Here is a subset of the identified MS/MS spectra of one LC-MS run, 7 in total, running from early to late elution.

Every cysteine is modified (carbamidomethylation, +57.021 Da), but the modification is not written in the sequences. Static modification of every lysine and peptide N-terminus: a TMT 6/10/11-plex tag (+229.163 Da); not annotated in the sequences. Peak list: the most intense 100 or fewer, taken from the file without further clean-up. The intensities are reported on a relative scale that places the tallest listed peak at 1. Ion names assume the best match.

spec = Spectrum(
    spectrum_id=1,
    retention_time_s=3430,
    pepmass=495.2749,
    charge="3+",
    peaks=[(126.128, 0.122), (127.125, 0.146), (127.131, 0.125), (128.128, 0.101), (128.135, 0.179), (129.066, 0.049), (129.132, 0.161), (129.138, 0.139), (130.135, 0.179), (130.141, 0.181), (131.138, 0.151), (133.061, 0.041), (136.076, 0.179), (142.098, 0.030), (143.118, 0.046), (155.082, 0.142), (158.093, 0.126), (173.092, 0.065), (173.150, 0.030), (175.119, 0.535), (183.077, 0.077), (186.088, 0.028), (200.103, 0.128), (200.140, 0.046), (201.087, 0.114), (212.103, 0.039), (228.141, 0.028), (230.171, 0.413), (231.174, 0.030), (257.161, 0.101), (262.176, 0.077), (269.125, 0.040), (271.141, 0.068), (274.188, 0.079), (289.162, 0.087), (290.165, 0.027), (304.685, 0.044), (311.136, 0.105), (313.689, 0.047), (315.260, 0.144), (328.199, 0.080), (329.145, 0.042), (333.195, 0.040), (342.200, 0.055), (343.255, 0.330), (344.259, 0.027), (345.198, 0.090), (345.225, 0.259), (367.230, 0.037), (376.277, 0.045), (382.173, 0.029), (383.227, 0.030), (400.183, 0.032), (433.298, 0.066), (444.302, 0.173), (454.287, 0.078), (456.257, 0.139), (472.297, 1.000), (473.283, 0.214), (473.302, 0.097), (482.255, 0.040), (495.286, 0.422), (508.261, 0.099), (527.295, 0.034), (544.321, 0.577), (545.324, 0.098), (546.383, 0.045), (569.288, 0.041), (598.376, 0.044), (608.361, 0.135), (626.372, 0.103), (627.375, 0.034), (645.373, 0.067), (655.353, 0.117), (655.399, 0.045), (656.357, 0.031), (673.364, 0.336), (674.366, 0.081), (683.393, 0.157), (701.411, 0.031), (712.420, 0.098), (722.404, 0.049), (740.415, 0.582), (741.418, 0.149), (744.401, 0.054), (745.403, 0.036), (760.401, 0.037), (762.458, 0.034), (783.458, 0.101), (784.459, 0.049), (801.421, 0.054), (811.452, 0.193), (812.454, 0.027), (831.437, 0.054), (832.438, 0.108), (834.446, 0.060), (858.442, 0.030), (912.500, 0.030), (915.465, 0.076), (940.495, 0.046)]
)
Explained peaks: 126.128 reporter ion, 127.125 reporter ion, 127.131 reporter ion, 128.128 reporter ion, 128.135 reporter ion, 129.066 internal-GA, 129.132 reporter ion, 129.138 reporter ion, 130.135 reporter ion, 130.141 reporter ion, 131.138 reporter ion, 155.082 internal-PG, 158.093 y1-NH3+, 173.092 internal-AE-CO, 175.119 y1+, 183.077 internal-AE-H2O, 186.088 internal-GGA, 200.103 internal-AQ, 201.087 internal-AE, 212.103 internal-PGG, 230.171 intact tag, 231.174 intact tag isotope, 257.161 y2-NH3+, 269.125 internal-PGGG, 271.141 internal-AQA, 274.188 y2+, 311.136 internal-EAQ-H2O, 315.260 a1+, 328.199 y3-NH3+, 329.145 internal-EAQ, 343.255 b1+, 344.259 b1+ isotope, 345.225 y3+, 400.183 internal-AEAQ, 444.302 a2+, 454.287 b2-H2O+, 456.257 y4-NH3+, 472.297 b2+, 473.283 y4+, 473.302 b2+ isotope, 527.295 y5-NH3+, 544.321 y5+, 545.324 y5+ isotope, 598.376 a4+, 608.361 b4-H2O+, 626.372 b4+, 627.375 b4+ isotope, 655.353 y6-H2O+, 655.399 a5+, 656.357 y6-H2O+ isotope, 673.364 y6+, 674.366 y6+ isotope, 683.393 b5+, 712.420 a6+, 722.404 b6-H2O+, 740.415 b6+, 741.418 b6+ isotope, 744.401 y7+, 745.403 y7+ isotope, 783.458 a7+, 784.459 a7+ isotope, 801.421 y8+, 811.452 b7+, 812.454 b7+ isotope, 858.442 y9+, 912.500 a8+, 915.465 y10+, 940.495 b8+
Possible identities:
1. LEPGGGAEAQAVR (prob. 99%)
Mods: only the fixed ones
Theoretical neutral mass: 1482.7993 Da
Residues whose order the peaks leave open: none

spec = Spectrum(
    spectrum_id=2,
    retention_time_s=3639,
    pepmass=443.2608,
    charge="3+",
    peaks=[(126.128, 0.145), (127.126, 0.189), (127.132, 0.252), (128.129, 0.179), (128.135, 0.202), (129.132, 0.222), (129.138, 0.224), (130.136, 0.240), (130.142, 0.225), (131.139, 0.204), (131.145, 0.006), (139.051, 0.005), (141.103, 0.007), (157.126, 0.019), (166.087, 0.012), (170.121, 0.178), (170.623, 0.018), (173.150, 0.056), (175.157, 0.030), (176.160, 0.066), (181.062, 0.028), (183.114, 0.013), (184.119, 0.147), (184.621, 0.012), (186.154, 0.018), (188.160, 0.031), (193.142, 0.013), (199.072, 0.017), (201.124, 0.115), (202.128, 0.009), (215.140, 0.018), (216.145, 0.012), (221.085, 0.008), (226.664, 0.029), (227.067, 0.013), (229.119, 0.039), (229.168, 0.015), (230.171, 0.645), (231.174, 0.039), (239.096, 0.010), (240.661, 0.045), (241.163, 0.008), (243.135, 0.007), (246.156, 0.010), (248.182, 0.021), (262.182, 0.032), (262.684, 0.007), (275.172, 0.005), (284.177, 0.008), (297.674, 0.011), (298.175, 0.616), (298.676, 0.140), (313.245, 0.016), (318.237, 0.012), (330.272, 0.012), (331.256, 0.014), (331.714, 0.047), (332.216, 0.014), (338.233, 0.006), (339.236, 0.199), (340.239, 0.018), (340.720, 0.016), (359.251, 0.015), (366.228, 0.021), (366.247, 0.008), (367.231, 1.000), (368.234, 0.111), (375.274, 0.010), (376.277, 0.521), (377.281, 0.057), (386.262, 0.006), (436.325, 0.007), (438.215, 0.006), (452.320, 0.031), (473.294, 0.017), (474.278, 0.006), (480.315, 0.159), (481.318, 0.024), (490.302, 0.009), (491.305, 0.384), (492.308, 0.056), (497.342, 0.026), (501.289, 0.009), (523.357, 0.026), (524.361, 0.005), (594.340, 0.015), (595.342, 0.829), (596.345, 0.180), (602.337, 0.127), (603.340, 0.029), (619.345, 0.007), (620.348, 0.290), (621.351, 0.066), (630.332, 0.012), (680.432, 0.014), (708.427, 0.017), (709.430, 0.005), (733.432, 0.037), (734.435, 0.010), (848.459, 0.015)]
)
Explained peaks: 126.128 reporter ion, 127.126 reporter ion, 127.132 reporter ion, 128.129 reporter ion, 128.135 reporter ion, 129.132 reporter ion, 129.138 reporter ion, 130.136 reporter ion, 130.142 reporter ion, 131.139 reporter ion, 131.145 reporter ion, 184.119 b1++, 184.621 b1++ isotope, 201.124 internal-LD-CO, 202.128 internal-LD-CO isotope, 215.140 internal-IE-CO, 229.119 internal-LD, 230.171 intact tag, 231.174 intact tag isotope, 240.661 b2++, 241.163 b2++ isotope, 243.135 internal-IE, 246.156 y2++, 298.175 b3++, 298.676 b3++ isotope, 339.236 a1+, 340.239 a1+ isotope, 359.251 y1-NH3+, 367.231 b1+, 368.234 b1+ isotope, 376.277 y1+, 377.281 y1+ isotope, 452.320 a2+, 473.294 y2-H2O+, 474.278 y2-NH3+, 480.315 b2+, 481.318 b2+ isotope, 491.305 y2+, 492.308 y2+ isotope, 595.342 b3+, 596.345 b3+ isotope, 602.337 y3-H2O+, 603.340 y3-H2O+ isotope, 620.348 y3+, 621.351 y3+ isotope, 680.432 a4+, 708.427 b4+, 709.430 b4+ isotope, 733.432 y4+, 734.435 y4+ isotope, 848.459 y5+
Possible identities:
1. HLDIEDK (prob. 99%)
Mods: only the fixed ones
Theoretical neutral mass: 1326.7549 Da
Residues whose order the peaks leave open: none

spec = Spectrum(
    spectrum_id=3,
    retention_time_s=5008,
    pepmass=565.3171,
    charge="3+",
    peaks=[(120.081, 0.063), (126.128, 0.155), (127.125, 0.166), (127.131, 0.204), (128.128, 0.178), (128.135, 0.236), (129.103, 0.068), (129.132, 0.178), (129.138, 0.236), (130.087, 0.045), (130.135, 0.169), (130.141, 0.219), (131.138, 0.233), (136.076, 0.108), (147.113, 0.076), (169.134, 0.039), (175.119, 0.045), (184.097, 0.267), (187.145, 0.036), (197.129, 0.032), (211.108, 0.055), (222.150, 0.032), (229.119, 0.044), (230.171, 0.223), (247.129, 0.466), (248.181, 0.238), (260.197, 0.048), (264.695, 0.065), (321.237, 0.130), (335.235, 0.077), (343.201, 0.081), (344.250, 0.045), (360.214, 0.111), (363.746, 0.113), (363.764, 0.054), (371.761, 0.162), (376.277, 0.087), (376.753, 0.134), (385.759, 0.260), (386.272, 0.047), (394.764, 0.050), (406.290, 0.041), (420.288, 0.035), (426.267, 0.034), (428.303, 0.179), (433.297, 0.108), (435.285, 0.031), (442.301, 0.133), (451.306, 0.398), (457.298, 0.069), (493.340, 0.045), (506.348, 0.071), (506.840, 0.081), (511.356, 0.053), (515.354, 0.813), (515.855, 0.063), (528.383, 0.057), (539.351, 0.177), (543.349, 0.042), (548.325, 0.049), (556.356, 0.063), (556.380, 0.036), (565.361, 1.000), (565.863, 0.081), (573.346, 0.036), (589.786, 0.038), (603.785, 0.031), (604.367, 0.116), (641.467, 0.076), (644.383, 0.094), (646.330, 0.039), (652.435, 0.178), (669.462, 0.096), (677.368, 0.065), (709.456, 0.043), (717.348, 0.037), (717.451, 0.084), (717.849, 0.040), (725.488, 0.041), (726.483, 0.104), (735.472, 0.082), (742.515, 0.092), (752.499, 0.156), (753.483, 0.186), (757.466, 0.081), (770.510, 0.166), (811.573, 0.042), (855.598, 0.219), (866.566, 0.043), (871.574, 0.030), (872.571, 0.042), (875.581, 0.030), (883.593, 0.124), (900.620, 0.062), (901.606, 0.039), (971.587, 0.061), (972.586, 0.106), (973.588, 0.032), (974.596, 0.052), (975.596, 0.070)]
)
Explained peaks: 120.081 immonium F, 126.128 reporter ion, 127.125 reporter ion, 127.131 reporter ion, 128.128 reporter ion, 128.135 reporter ion, 129.132 reporter ion, 129.138 reporter ion, 130.135 reporter ion, 130.141 reporter ion, 131.138 reporter ion, 136.076 immonium Y, 230.171 intact tag, 376.277 y1+, 433.297 y2+, 457.298 b2+, 548.325 y3+, 604.367 b3+, 677.368 y4+, 717.451 b4+
Possible identities:
1. NIFIYHEDGK (prob. 90%)
Mods: only the fixed ones
Theoretical neutral mass: 1692.9241 Da
Residues whose order the peaks leave open: N1-I2, Y5-H6

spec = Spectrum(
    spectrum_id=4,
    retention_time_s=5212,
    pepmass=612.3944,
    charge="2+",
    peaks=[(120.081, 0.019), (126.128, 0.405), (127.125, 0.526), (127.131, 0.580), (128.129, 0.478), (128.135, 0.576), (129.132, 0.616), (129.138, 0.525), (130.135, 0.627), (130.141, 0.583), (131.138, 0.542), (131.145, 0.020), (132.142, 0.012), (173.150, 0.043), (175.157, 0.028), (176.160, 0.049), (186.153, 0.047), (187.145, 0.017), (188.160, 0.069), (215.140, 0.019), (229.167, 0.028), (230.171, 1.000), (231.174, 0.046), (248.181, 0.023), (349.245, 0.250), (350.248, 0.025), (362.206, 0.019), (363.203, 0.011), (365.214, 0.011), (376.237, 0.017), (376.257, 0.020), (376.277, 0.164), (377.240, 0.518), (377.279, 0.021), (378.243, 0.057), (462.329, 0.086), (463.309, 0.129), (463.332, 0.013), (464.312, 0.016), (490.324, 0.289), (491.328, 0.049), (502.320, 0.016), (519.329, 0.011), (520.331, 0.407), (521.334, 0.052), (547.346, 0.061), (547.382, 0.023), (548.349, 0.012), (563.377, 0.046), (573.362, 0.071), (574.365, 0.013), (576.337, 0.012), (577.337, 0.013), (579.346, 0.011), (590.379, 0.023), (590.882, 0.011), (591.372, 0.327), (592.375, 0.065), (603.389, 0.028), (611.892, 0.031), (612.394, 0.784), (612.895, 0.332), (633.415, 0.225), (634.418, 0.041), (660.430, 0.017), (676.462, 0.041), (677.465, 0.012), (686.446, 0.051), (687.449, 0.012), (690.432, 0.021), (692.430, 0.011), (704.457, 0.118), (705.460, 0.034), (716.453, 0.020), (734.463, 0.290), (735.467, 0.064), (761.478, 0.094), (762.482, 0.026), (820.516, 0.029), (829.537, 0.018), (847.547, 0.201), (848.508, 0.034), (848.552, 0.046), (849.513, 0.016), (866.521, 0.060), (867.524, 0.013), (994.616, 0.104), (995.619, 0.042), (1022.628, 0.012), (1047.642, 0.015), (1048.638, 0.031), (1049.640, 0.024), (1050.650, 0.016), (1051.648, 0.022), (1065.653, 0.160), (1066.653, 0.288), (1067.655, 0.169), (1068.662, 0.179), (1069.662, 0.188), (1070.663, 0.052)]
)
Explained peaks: 120.081 immonium F, 126.128 reporter ion, 127.125 reporter ion, 127.131 reporter ion, 128.129 reporter ion, 128.135 reporter ion, 129.132 reporter ion, 129.138 reporter ion, 130.135 reporter ion, 130.141 reporter ion, 131.138 reporter ion, 131.145 reporter ion, 132.142 reporter ion isotope, 187.145 internal-LT-CO, 215.140 internal-LT, 230.171 intact tag, 231.174 intact tag isotope, 349.245 a1+, 350.248 a1+ isotope, 376.277 y1+, 377.240 b1+, 377.279 y1+ isotope, 378.243 b1+ isotope, 462.329 a2+, 463.309 y2+, 463.332 a2+ isotope, 464.312 y2+ isotope, 490.324 b2+, 491.328 b2+ isotope, 502.320 y3-H2O+, 520.331 y3+, 521.334 y3+ isotope, 563.377 a3+, 573.362 b3-H2O+, 574.365 b3-H2O+ isotope, 591.372 b3+, 592.375 b3+ isotope, 603.389 p-H2O++, 612.394 p++, 612.895 p++ isotope, 633.415 y4+, 634.418 y4+ isotope, 676.462 a4+, 677.465 a4+ isotope, 686.446 b4-H2O+, 687.449 b4-H2O+ isotope, 704.457 b4+, 705.460 b4+ isotope, 716.453 y5-H2O+, 734.463 y5+, 735.467 y5+ isotope, 761.478 b5+, 762.482 b5+ isotope, 820.516 a6+, 829.537 y6-H2O+, 847.547 y6+, 848.508 b6+, 848.552 y6+ isotope, 849.513 b6+ isotope
Possible identities:
1. FLTLGSK (prob. 99%)
Mods: only the fixed ones
Theoretical neutral mass: 1222.7691 Da
Residues whose order the peaks leave open: none

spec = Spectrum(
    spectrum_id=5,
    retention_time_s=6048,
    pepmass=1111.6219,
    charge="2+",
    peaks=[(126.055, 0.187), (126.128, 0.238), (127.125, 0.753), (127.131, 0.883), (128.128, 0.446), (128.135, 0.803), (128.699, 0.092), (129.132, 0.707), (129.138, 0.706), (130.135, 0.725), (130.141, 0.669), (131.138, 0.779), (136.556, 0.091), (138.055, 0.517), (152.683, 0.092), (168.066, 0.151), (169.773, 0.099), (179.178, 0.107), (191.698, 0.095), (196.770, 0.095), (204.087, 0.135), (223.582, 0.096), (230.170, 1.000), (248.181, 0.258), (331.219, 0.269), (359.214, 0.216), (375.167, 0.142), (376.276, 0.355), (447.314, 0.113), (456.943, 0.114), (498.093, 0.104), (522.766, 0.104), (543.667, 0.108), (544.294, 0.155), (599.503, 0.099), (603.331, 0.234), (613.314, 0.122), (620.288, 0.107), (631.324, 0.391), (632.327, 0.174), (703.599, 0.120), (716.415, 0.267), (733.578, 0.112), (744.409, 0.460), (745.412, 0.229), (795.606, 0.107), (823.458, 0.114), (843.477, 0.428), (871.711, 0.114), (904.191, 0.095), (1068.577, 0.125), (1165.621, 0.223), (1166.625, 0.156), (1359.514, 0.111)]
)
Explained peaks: 126.128 reporter ion, 127.125 reporter ion, 127.131 reporter ion, 128.128 reporter ion, 128.135 reporter ion, 129.132 reporter ion, 129.138 reporter ion, 130.135 reporter ion, 130.141 reporter ion, 131.138 reporter ion, 230.170 intact tag, 331.219 a1+, 359.214 b1+, 375.167 internal-PGYG, 376.276 y1+, 447.314 y2+, 544.294 b3+, 603.331 a4+, 613.314 b4-H2O+, 631.324 b4+, 632.327 b4+ isotope, 716.415 a5+, 744.409 b5+, 745.412 b5+ isotope, 843.477 b6+, 1068.577 y8+, 1165.621 y9+, 1166.625 y9+ isotope
Possible identities:
1. EANSIVITPGYGLCAAK (prob. 99%)
Mods: only the fixed ones
Theoretical neutral mass: 2221.2182 Da
Residues whose order the peaks leave open: A2-N3, I7-T8, G10-A15

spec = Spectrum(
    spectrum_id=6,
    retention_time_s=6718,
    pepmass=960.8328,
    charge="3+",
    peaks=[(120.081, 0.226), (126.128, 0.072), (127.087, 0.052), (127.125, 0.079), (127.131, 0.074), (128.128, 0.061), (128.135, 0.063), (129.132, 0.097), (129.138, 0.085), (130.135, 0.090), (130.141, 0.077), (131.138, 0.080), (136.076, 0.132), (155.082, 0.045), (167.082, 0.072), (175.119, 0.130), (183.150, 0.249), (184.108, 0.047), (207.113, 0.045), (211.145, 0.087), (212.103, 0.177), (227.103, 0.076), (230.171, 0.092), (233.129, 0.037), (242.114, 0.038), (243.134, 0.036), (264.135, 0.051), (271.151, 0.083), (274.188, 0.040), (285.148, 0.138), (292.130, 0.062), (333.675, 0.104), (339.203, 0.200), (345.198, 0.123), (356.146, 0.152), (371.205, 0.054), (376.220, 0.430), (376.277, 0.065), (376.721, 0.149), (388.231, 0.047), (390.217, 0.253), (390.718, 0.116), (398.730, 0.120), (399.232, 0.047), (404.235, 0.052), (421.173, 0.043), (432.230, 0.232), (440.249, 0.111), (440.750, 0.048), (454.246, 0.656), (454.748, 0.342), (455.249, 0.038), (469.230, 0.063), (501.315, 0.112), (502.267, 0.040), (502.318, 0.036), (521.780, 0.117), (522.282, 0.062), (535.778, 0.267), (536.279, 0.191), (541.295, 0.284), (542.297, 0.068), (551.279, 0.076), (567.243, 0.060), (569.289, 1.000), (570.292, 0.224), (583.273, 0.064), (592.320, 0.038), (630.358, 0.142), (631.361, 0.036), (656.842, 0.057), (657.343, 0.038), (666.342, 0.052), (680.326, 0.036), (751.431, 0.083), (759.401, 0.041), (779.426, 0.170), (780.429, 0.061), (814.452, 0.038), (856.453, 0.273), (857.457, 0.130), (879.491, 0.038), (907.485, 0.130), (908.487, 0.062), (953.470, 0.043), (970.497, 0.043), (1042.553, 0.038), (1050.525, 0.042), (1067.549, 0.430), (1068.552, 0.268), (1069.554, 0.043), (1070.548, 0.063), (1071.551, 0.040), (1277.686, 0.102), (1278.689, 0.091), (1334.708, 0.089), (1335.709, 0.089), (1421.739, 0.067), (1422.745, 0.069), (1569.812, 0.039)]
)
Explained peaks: 120.081 immonium F, 126.128 reporter ion, 127.087 internal-GP-CO, 127.125 reporter ion, 127.131 reporter ion, 128.128 reporter ion, 128.135 reporter ion, 129.132 reporter ion, 129.138 reporter ion, 130.135 reporter ion, 130.141 reporter ion, 131.138 reporter ion, 136.076 immonium Y, 155.082 internal-GP, 175.119 y1+, 183.150 internal-PL-CO, 184.108 internal-PN-CO, 211.145 internal-PL, 212.103 internal-PN, 227.103 internal-PE, 230.171 intact tag, 242.114 internal-SGP, 243.134 internal-LE, 264.135 internal-QY-CO, 274.188 y2+, 285.148 b3++, 292.130 internal-QY, 333.675 b4++, 339.203 internal-PLQ, 345.198 b1+, 356.146 internal-PEE, 371.205 y3-NH3+, 388.231 y3+, 390.217 b5++, 390.718 b5++ isotope, 404.235 a2+, 421.173 internal-EFSG, 432.230 b2+, 454.246 b6++, 454.748 b6++ isotope, 455.249 b6++ 2nd isotope, 469.230 internal-PEEL, 501.315 y4+, 502.267 internal-PLQY, 502.318 y4+ isotope, 535.778 b7++, 536.279 b7++ isotope, 541.295 a3+, 542.297 a3+ isotope, 551.279 b3-H2O+, 567.243 internal-PNPEE, 569.289 b3+, 570.292 b3+ isotope, 583.273 internal-PEELN, 592.320 b8++, 630.358 y5+, 631.361 y5+ isotope, 656.842 b9++, 657.343 b9++ isotope, 666.342 b4+, 680.326 internal-PNPEEL, 751.431 a5+, 759.401 y6+, 779.426 b5+, 780.429 b5+ isotope, 856.453 y7+, 857.457 y7+ isotope, 879.491 a6+, 907.485 b6+, 908.487 b6+ isotope, 953.470 y8-NH3+, 970.497 y8+, 1042.553 a7+, 1050.525 y9-NH3+, 1067.549 y9+, 1068.552 y9+ isotope, 1069.554 y9+ 2nd isotope, 1070.548 b7+, 1071.551 b7+ isotope, 1277.686 y11+, 1278.689 y11+ isotope, 1334.708 y12+, 1335.709 y12+ isotope, 1421.739 y13+, 1422.745 y13+ isotope
Possible identities:
1. DSHPLQYLEFSGPIPNPEELNVR (prob. 99%)
Mods: only the fixed ones
Theoretical neutral mass: 2879.4657 Da
Residues whose order the peaks leave open: P13-I14

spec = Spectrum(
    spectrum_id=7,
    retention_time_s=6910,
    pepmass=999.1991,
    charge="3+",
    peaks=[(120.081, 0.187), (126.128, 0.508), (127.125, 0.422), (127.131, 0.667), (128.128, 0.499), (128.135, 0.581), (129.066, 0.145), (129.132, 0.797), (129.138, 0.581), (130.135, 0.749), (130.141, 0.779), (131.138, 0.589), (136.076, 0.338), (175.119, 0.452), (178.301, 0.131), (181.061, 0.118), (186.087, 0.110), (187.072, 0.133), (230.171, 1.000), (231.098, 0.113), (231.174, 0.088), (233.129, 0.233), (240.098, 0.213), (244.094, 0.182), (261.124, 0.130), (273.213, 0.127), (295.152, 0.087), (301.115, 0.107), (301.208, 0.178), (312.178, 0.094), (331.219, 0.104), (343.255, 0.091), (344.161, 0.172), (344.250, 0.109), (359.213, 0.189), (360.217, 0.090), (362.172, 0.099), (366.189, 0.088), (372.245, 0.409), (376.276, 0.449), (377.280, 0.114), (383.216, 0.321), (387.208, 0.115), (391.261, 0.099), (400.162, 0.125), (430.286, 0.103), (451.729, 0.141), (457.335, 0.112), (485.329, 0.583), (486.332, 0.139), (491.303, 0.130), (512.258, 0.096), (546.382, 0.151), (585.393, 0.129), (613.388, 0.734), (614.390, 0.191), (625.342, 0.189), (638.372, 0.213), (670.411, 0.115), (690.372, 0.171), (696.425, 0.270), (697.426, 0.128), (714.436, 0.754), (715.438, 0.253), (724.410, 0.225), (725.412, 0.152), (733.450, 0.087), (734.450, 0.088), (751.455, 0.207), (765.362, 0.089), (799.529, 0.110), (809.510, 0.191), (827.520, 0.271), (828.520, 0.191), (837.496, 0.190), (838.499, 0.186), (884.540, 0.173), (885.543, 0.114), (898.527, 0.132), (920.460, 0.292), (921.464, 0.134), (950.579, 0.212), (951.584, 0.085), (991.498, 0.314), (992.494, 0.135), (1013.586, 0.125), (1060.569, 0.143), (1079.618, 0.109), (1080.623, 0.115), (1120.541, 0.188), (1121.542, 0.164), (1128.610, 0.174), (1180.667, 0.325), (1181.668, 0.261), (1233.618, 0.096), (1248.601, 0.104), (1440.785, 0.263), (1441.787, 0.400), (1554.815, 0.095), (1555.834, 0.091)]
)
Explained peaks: 126.128 reporter ion, 127.125 reporter ion, 127.131 reporter ion, 128.128 reporter ion, 128.135 reporter ion, 129.132 reporter ion, 129.138 reporter ion, 130.135 reporter ion, 130.141 reporter ion, 131.138 reporter ion, 136.076 immonium Y, 175.119 y1+, 186.087 internal-QG, 187.072 internal-GE, 230.171 intact tag, 231.098 internal-TE, 231.174 intact tag isotope, 233.129 internal-PY-CO, 244.094 internal-DQ, 261.124 internal-PY, 273.213 a1+, 295.152 y2-NH3+, 301.115 internal-DQG, 301.208 b1+, 312.178 y2+, 344.161 internal-PYT-H2O, 344.250 a2+, 362.172 internal-PYT, 366.189 y3-NH3+, 372.245 b2+, 383.216 y3+, 457.335 a3+, 485.329 b3+, 486.332 b3+ isotope, 512.258 y4+, 585.393 a4+, 613.388 b4+, 614.390 b4+ isotope, 625.342 y5+, 696.425 b5-H2O+, 697.426 b5-H2O+ isotope, 714.436 b5+, 715.438 b5+ isotope, 724.410 y6+, 725.412 y6+ isotope, 799.529 a6+, 809.510 b6-H2O+, 827.520 b6+, 828.520 b6+ isotope, 837.496 y7+, 838.499 y7+ isotope, 884.540 b7+, 885.543 b7+ isotope, 950.579 y8+, 951.584 y8+ isotope, 1013.586 b8+, 1079.618 y9+, 1080.623 y9+ isotope, 1128.610 b9+, 1180.667 y10+, 1181.668 y10+ isotope, 1440.785 y12+, 1441.787 y12+ isotope
Possible identities:
1. AALQTIGEDQGQNPYTELLVLEAHR (prob. 99%)
Mods: only the fixed ones
Theoretical neutral mass: 2994.5614 Da
Residues whose order the peaks leave open: Q10-N13, P14-Y15

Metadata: Species of origin: Mus musculus. Experimental condition: material: spinal cord, Triton X-100 insoluble fraction; extract: 0.5% Triton X-100 insoluble fraction. The protease used was trypsin. The spectra were recorded on Orbitrap Fusion Lumos.